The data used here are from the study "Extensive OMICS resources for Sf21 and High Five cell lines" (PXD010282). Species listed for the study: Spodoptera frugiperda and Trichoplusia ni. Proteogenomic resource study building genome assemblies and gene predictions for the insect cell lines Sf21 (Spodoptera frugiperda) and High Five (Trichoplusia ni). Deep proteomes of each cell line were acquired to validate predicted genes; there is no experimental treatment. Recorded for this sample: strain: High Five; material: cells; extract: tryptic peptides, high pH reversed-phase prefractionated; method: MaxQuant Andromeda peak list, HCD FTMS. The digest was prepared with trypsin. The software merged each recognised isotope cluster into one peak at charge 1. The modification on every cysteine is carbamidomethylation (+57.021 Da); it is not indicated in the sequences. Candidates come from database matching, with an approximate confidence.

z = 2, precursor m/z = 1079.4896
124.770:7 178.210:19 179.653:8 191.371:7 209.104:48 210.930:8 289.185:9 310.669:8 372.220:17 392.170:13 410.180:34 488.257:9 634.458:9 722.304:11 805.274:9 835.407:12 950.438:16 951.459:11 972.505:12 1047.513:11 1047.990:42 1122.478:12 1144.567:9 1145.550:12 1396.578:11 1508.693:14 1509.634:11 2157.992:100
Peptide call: HAGGSPSAGIDGDSGEIVDM(ox)AAK 90%
Formula: C87H140N26O36S; Error: +0.1 ppm; Bond coverage: 6 of 22; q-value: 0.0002; Source protein: T-complex protein 1 subunit gamma (LOC113503333, A0A7E5WJN2); Organism: Trichoplusia ni; Order taken from the database: H1-A2, G3-S5, P6-I10, G12-D13, S14-M20, A21-K23
Fragment ions:
209.104 b2
410.180 b5
950.438 b11
392.170 b5-H2O
835.407 b10
972.505 y10-CH4SO
1122.478 b13
289.185 y3